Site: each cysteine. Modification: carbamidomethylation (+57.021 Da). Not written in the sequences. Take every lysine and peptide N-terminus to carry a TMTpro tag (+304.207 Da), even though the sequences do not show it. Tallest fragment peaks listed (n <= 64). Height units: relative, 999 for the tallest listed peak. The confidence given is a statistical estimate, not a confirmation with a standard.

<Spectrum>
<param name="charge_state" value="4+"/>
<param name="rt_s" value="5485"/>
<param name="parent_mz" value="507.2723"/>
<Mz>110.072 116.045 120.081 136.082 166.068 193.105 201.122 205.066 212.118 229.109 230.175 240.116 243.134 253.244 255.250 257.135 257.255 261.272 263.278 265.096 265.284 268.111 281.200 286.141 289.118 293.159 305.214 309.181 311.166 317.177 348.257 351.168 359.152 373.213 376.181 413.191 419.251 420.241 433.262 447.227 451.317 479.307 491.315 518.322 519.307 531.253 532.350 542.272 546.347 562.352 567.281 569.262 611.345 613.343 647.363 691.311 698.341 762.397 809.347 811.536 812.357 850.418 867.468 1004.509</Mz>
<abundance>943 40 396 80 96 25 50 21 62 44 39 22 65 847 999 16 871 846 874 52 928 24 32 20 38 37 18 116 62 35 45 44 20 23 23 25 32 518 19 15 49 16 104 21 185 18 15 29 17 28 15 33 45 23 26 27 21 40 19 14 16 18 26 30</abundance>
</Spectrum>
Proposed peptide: DVAGDIFHQQCK
Posterior probability: 0.99
Theoretical neutral mass: 2025.0599 Da | Mass error: +0.1 ppm | Backbone bonds with an ion: 8 of 11 | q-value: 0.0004 | Neutral mass: 2025.060 Da | Stretches of unproven order: A3-G4, I6-F7
Assignments:
| m/z | ion |
|---|---|
| 110.072 | imm(H) |
| 120.081 | imm(F) |
| 305.214 | cleaved tag |
| 413.191 | internal FHQ |
| 420.241 | b1 |
| 451.317 | y1 |
| 491.315 | a2 |
| 519.307 | b2 |
| 562.352 | a3 |
| 611.345 | y2 |
| 647.363 | b4 |
| 762.397 | b5 |
| 867.468 | y4 |
| 1004.509 | y5 |

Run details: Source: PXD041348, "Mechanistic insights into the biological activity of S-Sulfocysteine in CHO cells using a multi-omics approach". This one is from Cricetulus griseus. Recorded for this sample: run type: fraction series; strain: CHO-K1 GS; material: cells; extract: tryptic peptides, high pH reversed-phase fraction; fraction: fraction 3. Digestion: trypsin. The instrument was timsTOF Pro.